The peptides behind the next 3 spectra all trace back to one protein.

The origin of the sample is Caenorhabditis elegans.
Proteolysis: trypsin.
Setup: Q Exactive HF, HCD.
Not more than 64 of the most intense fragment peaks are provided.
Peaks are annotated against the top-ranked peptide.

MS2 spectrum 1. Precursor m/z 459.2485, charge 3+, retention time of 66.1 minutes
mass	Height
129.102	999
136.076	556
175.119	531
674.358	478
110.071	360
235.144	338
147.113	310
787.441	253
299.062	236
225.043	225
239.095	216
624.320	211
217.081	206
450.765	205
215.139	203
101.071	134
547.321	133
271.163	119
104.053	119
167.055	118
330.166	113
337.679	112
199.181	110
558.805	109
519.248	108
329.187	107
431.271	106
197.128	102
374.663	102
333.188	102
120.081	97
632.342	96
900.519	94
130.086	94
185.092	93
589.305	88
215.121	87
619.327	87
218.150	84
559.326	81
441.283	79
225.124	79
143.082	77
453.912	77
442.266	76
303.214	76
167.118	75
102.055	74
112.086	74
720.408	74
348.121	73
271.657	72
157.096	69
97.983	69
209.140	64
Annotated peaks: [(175.119, "y1 +R"), (303.214, "y2 +K"), (431.271, "y3 +Q"), (559.326, "y4 +Q"), (674.358, "y5 +D"), (337.679, "y5^2+"), (787.441, "y6 +L"), (900.519, "y7 +L"), (450.765, "y7^2+"), (558.805, "y9^2+ +SE"), (624.320, "y10^2+ +M"), (589.305, "b5"), (271.657, "y4-NH3^2+"), (330.166, "int(SEL)"), (348.121, "int(MSE)"), (101.071, "immonium Q"), (102.055, "immonium E"), (104.053, "immonium M"), (112.086, "immonium R-NH3")]
Peptide call: KMSELLDQQKR
Confidence in the match: 99%
Alternatives: none

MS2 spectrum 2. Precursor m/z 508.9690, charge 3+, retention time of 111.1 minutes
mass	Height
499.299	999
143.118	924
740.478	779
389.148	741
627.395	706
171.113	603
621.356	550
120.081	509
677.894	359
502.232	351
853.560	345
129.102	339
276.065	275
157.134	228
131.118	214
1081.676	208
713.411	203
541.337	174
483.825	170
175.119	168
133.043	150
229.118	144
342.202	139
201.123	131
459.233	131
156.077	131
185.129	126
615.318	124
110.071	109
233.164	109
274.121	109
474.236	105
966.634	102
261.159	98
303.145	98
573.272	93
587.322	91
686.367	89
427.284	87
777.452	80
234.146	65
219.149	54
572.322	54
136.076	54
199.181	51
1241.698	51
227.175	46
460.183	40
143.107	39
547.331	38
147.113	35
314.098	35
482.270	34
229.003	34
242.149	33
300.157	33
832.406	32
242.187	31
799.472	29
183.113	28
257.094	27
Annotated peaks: [(175.119, "y1 +R"), (499.299, "y4 +PVQ"), (627.395, "y5 +K"), (740.478, "y6 +I"), (853.560, "y7 +L"), (427.284, "y7^2+"), (966.634, "y8 +L"), (483.825, "y8^2+"), (1081.676, "y9 +D"), (541.337, "y9^2+"), (1241.698, "y10 +C[Carbamidomethyl]"), (621.356, "y10^2+"), (677.894, "y11^2+ +L"), (713.411, "y12^2+ +A"), (171.113, "b2 +VA"), (482.270, "y4-NH3"), (143.118, "a2"), (157.134, "int(AL-CO)"), (185.129, "int(AL)"), (199.181, "int(LL-CO)"), (201.123, "int(DL-CO)"), (227.175, "int(LL)"), (229.118, "int(DL)"), (242.187, "int(IK)"), (274.121, "int(LC[Carbamidomethyl])"), (276.065, "int(C[Carbamidomethyl]D)"), (342.202, "int(DLL)"), (389.148, "int(LC[Carbamidomethyl]D)"), (460.183, "int(ALC[Carbamidomethyl]D)"), (502.232, "int(LC[Carbamidomethyl]DL)"), (133.043, "immonium C(cam)")]
Peptide call: VALC[Carbamidomethyl]DLLIKPVQR
Confidence in the match: 99%
Alternatives: none

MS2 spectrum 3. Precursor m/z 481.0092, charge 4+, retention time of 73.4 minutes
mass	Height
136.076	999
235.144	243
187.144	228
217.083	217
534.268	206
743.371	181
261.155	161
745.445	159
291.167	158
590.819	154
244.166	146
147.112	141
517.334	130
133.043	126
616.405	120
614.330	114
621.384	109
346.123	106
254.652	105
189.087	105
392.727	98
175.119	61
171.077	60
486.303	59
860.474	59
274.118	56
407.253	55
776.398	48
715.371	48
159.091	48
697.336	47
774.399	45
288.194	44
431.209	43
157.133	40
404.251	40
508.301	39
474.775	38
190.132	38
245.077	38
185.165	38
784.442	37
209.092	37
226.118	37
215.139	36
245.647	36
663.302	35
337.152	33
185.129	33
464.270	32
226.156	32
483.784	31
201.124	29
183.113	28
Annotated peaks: [(147.112, "y1 +K"), (244.166, "y2 +P"), (486.303, "y4 +NK"), (774.399, "y6 +C[Carbamidomethyl]Q"), (407.253, "b3 +RLH"), (508.301, "b4 +T"), (254.652, "b4^2+"), (621.384, "b5 +L"), (784.442, "b6 +Y"), (392.727, "b6^2+"), (226.156, "y2-H2O"), (235.144, "y4-NH3^2+"), (245.647, "b4-H2O^2+"), (483.784, "b8-H2O^2+"), (133.043, "immonium C(cam)"), (136.076, "immonium Y")]
Peptide call: RLHTLYVTYC[Carbamidomethyl]QNKPK
Confidence in the match: 99%
Alternatives: none

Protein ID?
CRAL-TRIO domain-containing protein (unc-73, O61528).